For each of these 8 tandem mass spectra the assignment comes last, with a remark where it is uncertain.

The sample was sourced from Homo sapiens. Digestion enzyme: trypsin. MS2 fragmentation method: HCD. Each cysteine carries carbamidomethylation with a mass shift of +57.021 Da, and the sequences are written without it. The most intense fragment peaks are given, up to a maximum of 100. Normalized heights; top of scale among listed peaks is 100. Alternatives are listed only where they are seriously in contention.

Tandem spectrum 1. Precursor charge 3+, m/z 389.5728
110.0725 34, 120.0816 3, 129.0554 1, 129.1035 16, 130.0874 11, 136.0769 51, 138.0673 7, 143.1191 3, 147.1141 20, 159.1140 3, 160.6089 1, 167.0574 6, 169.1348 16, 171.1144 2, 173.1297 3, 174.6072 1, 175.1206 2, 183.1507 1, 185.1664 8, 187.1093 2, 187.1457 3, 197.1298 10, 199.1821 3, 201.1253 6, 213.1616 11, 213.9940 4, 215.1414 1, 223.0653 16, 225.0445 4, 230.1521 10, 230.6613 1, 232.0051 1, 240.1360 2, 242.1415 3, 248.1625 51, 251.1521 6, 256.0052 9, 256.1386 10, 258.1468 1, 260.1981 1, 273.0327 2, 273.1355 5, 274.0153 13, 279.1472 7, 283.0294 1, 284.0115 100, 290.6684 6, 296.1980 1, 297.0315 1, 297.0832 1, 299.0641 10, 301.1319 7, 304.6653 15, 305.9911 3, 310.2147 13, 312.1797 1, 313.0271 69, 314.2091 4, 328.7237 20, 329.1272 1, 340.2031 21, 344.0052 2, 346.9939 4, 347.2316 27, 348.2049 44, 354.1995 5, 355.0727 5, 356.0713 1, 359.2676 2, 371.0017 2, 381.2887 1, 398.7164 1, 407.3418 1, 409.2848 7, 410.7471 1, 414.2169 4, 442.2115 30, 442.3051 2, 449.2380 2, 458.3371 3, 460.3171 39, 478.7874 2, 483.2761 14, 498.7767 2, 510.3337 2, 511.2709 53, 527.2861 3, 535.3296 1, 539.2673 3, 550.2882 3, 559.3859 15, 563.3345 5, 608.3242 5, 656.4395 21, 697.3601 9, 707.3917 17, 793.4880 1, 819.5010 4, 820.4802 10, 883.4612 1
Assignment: PLHYPVLVTK
Certainty: 0.99
From protein: Olfactory receptor 52W1 (OR52W1, Q6IF63)
Explained peaks:
| m/z | ion |
|---|---|
| 110.0725 | immonium H |
| 129.1035 | y1-H2O |
| 130.0874 | y1-NH3 |
| 136.0769 | immonium Y |
| 147.1141 | y1 |
| 169.1348 | int. PV-CO |
| 173.1297 | int. VT-CO |
| 174.6072 | b3^2+ |
| 183.1507 | a2 |
| 185.1664 | int. VL-CO |
| 197.1298 | int. PV |
| 201.1253 | int. VT |
| 213.1616 | int. VL |
| 230.1521 | y2-H2O |
| 230.6613 | y4^2+ |
| 248.1625 | y2 |
| 251.1521 | int. LH |
| 256.1386 | b4^2+ |
| 273.1355 | int. HY-CO |
| 296.1980 | int. LVT-H2O |
| 301.1319 | int. HY |
| 304.6653 | b5^2+ |
| 310.2147 | int. PVL |
| 314.2091 | int. LVT |
| 328.7237 | y6^2+ |
| 347.2316 | y3 |
| 348.2049 | b3 |
| 354.1995 | b6^2+ |
| 409.2848 | int. PVLV |
| 410.7471 | b7^2+ |
| 414.2169 | int. LHY |
| 442.3051 | y4-H2O |
| 460.3171 | y4 |
| 478.7874 | y8^2+ |
| 483.2761 | a4 |
| 510.3337 | int. PVLVT |
| 511.2709 | b4 |
| 535.3296 | y9^2+ |
| 559.3859 | y5 |
| 608.3242 | b5 |
| 656.4395 | y6 |
| 707.3917 | b6 |
| 819.5010 | y7 |
| 820.4802 | b7 |

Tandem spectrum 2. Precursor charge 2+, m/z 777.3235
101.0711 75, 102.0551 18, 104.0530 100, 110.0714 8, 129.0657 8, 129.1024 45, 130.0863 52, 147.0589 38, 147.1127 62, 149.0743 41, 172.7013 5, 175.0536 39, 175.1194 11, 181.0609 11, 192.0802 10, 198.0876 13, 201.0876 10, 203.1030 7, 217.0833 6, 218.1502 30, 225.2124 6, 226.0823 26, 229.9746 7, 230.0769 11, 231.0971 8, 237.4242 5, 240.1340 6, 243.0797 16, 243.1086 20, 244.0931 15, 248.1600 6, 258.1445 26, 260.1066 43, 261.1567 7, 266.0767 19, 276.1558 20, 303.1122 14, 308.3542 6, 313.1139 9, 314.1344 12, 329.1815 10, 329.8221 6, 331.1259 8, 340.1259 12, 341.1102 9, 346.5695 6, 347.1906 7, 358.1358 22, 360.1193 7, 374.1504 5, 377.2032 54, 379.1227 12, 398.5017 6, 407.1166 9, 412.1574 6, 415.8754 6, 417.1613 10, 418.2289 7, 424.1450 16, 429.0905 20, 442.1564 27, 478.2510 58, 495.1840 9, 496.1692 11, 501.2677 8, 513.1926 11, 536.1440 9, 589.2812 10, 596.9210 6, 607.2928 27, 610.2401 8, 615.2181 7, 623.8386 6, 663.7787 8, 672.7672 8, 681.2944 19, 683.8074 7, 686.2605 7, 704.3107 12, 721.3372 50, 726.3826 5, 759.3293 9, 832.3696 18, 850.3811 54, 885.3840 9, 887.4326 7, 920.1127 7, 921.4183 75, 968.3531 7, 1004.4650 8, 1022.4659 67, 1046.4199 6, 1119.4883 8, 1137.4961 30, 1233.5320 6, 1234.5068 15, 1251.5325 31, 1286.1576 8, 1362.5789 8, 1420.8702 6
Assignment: [+43.0058]-MQNDTAENETTEK
Certainty: 0.99
From protein: Caldesmon (CALD1, Q05682)
Explained peaks:
| m/z | ion |
|---|---|
| 101.0711 | immonium Q |
| 102.0551 | immonium E |
| 104.0530 | immonium M |
| 129.1024 | y1-H2O |
| 130.0863 | y1-NH3 |
| 147.0589 | a1 |
| 147.1127 | y1 |
| 175.0536 | b1 |
| 201.0876 | int. AE |
| 203.1030 | int. TT |
| 217.0833 | int. DT |
| 226.0823 | int. EN-H2O |
| 230.0769 | int. ND |
| 231.0971 | int. ET |
| 243.1086 | int. QN |
| 244.0931 | int. EN |
| 258.1445 | y2-H2O |
| 276.1558 | y2 |
| 303.1122 | b2 |
| 313.1139 | int. NDT-H2O |
| 331.1259 | int. NDT |
| 358.1358 | int. QND |
| 377.2032 | y3 |
| 417.1613 | int. DTAE |
| 478.2510 | y4 |
| 589.2812 | y5-H2O |
| 607.2928 | y5 |
| 615.2181 | b5-H2O |
| 681.2944 | y12-H2O^2+ |
| 686.2605 | b6-H2O |
| 704.3107 | y6-NH3 |
| 721.3372 | y6 |
| 832.3696 | y7-H2O |
| 850.3811 | y7 |
| 921.4183 | y8 |
| 1022.4659 | y9 |
| 1119.4883 | y10-H2O |
| 1137.4961 | y10 |
| 1233.5320 | y11-H2O |
| 1234.5068 | y11-NH3 |
| 1251.5325 | y11 |
| 1362.5789 | y12-NH3 |

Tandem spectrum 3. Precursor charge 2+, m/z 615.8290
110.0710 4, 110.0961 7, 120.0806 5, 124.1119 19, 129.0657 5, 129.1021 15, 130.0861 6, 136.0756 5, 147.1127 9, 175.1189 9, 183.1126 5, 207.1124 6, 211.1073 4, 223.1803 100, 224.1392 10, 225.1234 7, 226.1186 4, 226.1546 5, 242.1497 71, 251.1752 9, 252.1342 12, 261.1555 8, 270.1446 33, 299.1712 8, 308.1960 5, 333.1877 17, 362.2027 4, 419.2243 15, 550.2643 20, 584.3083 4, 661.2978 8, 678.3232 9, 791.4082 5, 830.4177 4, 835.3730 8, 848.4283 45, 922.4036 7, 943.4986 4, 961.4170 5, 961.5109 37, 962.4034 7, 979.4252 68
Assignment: [+42.0106]-NIIGLQMGTNK
Certainty: 0.99
From protein: Calponin-1 (CNN1, P51911)
Explained peaks:
| m/z | ion |
|---|---|
| 129.0657 | a1 |
| 129.1021 | y1-H2O |
| 130.0861 | y1-NH3 |
| 147.1127 | y1 |
| 242.1497 | a2 |
| 252.1342 | b2-H2O |
| 261.1555 | y2 |
| 270.1446 | b2 |
| 299.1712 | int. GLQ |
| 362.2027 | y3 |
| 419.2243 | y4 |
| 550.2643 | y5 |
| 661.2978 | y6-NH3 |
| 678.3232 | y6 |
| 791.4082 | y7 |
| 830.4177 | y8-H2O |
| 848.4283 | y8 |
| 943.4986 | y9-H2O |
| 961.5109 | y9 |

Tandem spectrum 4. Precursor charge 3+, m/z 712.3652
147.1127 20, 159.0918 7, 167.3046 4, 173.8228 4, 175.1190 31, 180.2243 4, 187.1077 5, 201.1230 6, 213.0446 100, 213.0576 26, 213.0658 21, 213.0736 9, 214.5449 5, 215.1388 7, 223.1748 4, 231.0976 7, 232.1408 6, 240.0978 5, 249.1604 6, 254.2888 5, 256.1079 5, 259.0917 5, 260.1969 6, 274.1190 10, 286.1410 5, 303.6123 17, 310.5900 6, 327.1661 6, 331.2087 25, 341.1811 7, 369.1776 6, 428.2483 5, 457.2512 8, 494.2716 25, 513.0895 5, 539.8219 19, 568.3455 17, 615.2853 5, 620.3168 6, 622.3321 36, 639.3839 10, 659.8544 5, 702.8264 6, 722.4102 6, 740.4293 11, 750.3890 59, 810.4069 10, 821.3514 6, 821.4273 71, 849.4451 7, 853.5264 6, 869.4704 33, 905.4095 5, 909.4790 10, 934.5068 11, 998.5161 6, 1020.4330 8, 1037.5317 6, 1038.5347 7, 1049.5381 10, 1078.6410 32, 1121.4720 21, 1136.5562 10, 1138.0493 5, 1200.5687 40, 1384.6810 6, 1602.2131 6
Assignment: [+42.0106]-LAKVDATEESDLAQQYGVR
Certainty: 0.90
From protein: Protein disulfide-isomerase (P4HB, P07237)
Explained peaks:
| m/z | ion |
|---|---|
| 175.1190 | y1 |
| 286.1410 | int. VDA |
| 331.2087 | y3 |
| 494.2716 | y4 |
| 622.3321 | y5 |
| 750.3890 | y6 |
| 821.4273 | y7 |
| 934.5068 | y8 |
| 1049.5381 | y9 |

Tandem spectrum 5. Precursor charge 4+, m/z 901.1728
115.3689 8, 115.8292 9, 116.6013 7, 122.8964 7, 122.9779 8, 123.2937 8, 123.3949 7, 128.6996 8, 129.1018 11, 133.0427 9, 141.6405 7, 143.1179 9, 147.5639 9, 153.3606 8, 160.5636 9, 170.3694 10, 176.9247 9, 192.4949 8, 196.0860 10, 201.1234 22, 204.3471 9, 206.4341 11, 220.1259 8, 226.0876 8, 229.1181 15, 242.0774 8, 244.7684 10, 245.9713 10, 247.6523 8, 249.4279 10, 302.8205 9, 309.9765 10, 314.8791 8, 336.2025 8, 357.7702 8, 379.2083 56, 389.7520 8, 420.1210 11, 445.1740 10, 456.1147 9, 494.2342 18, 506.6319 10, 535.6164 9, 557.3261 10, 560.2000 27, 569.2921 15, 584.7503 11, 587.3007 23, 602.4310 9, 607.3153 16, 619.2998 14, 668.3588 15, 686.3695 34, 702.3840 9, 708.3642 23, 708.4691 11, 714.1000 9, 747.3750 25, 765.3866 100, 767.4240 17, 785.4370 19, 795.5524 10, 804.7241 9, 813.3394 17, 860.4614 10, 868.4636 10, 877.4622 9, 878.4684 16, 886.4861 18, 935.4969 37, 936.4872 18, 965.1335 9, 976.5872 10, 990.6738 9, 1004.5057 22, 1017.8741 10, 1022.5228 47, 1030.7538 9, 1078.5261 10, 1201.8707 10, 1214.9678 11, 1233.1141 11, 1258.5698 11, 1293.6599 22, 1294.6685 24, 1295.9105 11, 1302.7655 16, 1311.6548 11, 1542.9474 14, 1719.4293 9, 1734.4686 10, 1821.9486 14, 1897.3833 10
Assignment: EVTKEVVTSEDGSDCPEAM[+15.9949]DLGTLSGIGTLDGFR
Certainty: 0.90
From protein: Fibrinogen alpha chain (FGA, P02671)
Explained peaks:
| m/z | ion |
|---|---|
| 133.0427 | immonium C(cam) |
| 201.1234 | a2 |
| 229.1181 | b2 |
| 379.2083 | y3 |
| 445.1740 | int. PEAM[+15.9949] |
| 494.2342 | y4 |
| 560.2000 | int. PEAM[+15.9949]D |
| 569.2921 | b5-H2O |
| 587.3007 | b5 |
| 607.3153 | y5 |
| 668.3588 | b6-H2O |
| 686.3695 | b6 |
| 708.3642 | y6 |
| 747.3750 | y7-H2O |
| 765.3866 | y7 |
| 767.4240 | b7-H2O |
| 785.4370 | b7 |
| 860.4614 | y8-H2O |
| 878.4684 | y8 |
| 886.4861 | b8 |
| 935.4969 | y9 |
| 1004.5057 | y10-H2O |
| 1022.5228 | y10 |

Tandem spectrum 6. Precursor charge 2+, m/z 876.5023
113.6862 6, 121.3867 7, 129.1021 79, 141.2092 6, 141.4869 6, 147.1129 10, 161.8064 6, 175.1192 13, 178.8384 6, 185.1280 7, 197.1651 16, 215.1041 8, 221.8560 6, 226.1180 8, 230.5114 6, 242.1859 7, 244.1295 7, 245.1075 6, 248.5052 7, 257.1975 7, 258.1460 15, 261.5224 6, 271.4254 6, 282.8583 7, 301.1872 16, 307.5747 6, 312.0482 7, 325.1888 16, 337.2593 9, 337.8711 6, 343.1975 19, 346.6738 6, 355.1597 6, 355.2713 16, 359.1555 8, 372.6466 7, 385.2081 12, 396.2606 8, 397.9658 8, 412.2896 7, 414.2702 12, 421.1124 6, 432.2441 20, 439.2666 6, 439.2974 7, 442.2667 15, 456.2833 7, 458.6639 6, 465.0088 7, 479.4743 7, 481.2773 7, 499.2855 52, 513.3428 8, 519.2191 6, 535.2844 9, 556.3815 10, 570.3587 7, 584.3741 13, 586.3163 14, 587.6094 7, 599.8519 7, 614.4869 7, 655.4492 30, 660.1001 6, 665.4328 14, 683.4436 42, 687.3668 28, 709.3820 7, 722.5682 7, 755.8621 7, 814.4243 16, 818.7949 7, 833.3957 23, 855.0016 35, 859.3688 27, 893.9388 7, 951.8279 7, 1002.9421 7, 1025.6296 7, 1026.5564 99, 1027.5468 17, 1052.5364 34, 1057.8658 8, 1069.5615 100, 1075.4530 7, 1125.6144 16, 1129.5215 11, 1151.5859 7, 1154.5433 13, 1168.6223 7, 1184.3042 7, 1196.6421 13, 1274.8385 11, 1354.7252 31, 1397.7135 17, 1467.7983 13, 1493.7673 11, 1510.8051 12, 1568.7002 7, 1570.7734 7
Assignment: KLIGTAVPQR[+0.9840]TSPTGPK
Certainty: 0.50
Alternative assignments: KLIGTAVPQ[+0.9840]RTSPTGPK (confidence 0.50)
From protein: Microtubule-associated protein RP/EB family member 3 (MAPRE3, Q9UPY8)
Explained peaks under the best match:
| m/z | ion |
|---|---|
| 129.1021 | y1-H2O |
| 147.1129 | y1 |
| 242.1859 | b2 |
| 301.1872 | y3 |
| 325.1888 | int. VPQ |
| 337.2593 | b3-H2O |
| 343.1975 | int. IGTA |
| 355.2713 | b3 |
| 385.2081 | y4-NH3 |
| 412.2896 | b4 |
| 481.2773 | y5-H2O |
| 499.2855 | y5 |
| 513.3428 | b5 |
| 535.2844 | y10^2+ |
| 556.3815 | a6 |
| 584.3741 | b6 |
| 586.3163 | y6 |
| 655.4492 | a7 |
| 665.4328 | b7-H2O |
| 683.4436 | b7 |
| 687.3668 | y7 |
| 1052.5364 | y10-NH3 |
| 1069.5615 | y10 |
| 1151.5859 | y11-NH3 |
| 1168.6223 | y11 |
| 1397.7135 | y14 |
| 1510.8051 | y15 |

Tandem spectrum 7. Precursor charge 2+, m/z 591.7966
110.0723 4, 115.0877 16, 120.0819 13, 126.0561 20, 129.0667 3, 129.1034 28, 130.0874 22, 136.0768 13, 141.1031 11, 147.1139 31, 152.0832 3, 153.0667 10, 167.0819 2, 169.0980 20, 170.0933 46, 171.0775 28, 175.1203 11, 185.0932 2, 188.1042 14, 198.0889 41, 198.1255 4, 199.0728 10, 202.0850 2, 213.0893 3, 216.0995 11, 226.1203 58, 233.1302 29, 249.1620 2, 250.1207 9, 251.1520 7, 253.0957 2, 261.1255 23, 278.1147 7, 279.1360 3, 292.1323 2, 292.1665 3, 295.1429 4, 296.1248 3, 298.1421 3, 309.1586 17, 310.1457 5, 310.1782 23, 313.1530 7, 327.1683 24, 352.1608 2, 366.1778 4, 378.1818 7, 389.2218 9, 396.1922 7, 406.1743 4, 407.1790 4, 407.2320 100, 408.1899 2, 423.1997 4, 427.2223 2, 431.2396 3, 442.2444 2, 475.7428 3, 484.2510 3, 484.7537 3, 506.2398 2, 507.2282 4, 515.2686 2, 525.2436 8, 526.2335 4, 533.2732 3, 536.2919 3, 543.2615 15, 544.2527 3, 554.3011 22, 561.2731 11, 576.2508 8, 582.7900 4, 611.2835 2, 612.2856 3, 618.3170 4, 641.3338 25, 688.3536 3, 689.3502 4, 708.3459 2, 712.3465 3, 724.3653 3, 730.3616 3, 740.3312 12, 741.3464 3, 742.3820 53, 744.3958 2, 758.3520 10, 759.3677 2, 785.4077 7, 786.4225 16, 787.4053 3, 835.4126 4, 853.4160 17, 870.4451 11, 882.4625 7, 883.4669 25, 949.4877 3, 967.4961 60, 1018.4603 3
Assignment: QSPQTSFPYK
Certainty: 0.99
From protein: MAP7 domain-containing protein 3 (MAP7D3, Q8IWC1)
Explained peaks:
| m/z | ion |
|---|---|
| 120.0819 | immonium F |
| 129.1034 | y1-H2O |
| 130.0874 | y1-NH3 |
| 136.0768 | immonium Y |
| 147.1139 | y1 |
| 167.0819 | int. SP-H2O |
| 185.0932 | int. SP |
| 188.1042 | a2 |
| 198.0889 | b2-H2O |
| 198.1255 | int. PQ-CO |
| 199.0728 | b2-NH3 |
| 216.0995 | b2 |
| 226.1203 | int. PQ |
| 233.1302 | int. PY-CO |
| 261.1255 | int. PY |
| 292.1665 | y2-H2O |
| 295.1429 | b3-H2O |
| 296.1248 | b3-NH3 |
| 309.1586 | int. PQT-H2O |
| 310.1782 | y2 |
| 313.1530 | b3 |
| 327.1683 | int. PQT |
| 389.2218 | y3-H2O |
| 407.2320 | y3 |
| 423.1997 | b4-H2O |
| 475.7428 | y8-NH3^2+ |
| 484.2510 | y8^2+ |
| 484.7537 | y8^2+ iso1 |
| 536.2919 | y4-H2O |
| 554.3011 | y4 |
| 561.2731 | int. PQTSF |
| 582.7900 | parent-H2O^2+ |
| 611.2835 | b6-H2O |
| 641.3338 | y5 |
| 724.3653 | y6-H2O |
| 742.3820 | y6 |
| 758.3520 | b7-H2O |
| 853.4160 | y7-NH3 |
| 870.4451 | y7 |
| 949.4877 | y8-H2O |
| 967.4961 | y8 |

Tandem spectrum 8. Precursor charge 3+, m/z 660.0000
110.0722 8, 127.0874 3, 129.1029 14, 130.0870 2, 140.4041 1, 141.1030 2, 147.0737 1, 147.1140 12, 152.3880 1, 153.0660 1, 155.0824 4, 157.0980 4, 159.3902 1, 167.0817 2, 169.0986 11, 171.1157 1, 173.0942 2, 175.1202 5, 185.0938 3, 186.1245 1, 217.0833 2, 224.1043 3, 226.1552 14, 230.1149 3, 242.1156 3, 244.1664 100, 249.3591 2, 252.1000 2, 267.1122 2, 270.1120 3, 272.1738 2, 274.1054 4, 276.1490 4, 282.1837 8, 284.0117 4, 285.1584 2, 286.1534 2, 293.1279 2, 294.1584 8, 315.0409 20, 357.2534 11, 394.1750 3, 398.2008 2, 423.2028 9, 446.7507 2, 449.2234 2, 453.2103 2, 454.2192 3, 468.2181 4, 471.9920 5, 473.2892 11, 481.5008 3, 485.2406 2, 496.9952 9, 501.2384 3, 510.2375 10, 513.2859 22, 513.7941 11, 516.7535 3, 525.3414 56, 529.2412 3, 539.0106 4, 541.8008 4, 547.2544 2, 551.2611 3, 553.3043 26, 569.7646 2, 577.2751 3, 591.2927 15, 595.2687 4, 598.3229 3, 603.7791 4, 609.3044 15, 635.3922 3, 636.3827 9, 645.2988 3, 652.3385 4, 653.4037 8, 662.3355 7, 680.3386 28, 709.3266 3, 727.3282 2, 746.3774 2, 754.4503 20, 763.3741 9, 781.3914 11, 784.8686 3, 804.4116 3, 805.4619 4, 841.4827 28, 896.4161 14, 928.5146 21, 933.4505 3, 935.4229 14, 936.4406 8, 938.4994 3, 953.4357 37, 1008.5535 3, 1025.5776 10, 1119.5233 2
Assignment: GVHQ[+0.9840]SVATDGPSSTQPALPK
Certainty: 0.90
From protein: NADH dehydrogenase [ubiquinone] iron-sulfur protein 7, mitochondrial (NDUFS7, O75251)
Explained peaks:
| m/z | ion |
|---|---|
| 110.0722 | immonium H |
| 127.0874 | int. GP-CO |
| 129.1029 | a2 |
| 130.0870 | y1-NH3 |
| 141.1030 | int. PA-CO |
| 147.1140 | y1 |
| 155.0824 | int. GP |
| 157.0980 | b2 |
| 167.0817 | int. PS-H2O |
| 169.0986 | int. PA |
| 171.1157 | int. VA |
| 173.0942 | int. AT |
| 185.0938 | int. PS |
| 217.0833 | int. Q[+0.9840]S |
| 224.1043 | int. GPS-H2O |
| 226.1552 | y2-H2O |
| 230.1149 | int. TQ |
| 242.1156 | int. GPS |
| 244.1664 | y2 |
| 267.1122 | int. HQ[+0.9840] |
| 270.1120 | int. DGP |
| 274.1054 | int. TDG |
| 276.1490 | b3-H2O |
| 282.1837 | int. PAL |
| 294.1584 | b3 |
| 357.2534 | y3 |
| 423.2028 | b4 |
| 453.2103 | int. VHQ[+0.9840]S |
| 468.2181 | b10-H2O^2+ |
| 510.2375 | b5 |
| 513.2859 | y10^2+ |
| 525.3414 | y5 |
| 541.8008 | y11^2+ |
| 591.2927 | b6-H2O |
| 603.7791 | b13-H2O^2+ |
| 609.3044 | b6 |
| 636.3827 | y6-NH3 |
| 653.4037 | y6 |
| 662.3355 | b7-H2O |
| 680.3386 | b7 |
| 727.3282 | b15^2+ |
| 754.4503 | y7 |
| 763.3741 | b8-H2O |
| 781.3914 | b8 |
| 841.4827 | y8 |
| 896.4161 | b9 |
| 928.5146 | y9 |
| 935.4229 | b10-H2O |
| 953.4357 | b10 |
| 1008.5535 | y10-NH3 |
| 1025.5776 | y10 |
| 1119.5233 | b12-H2O |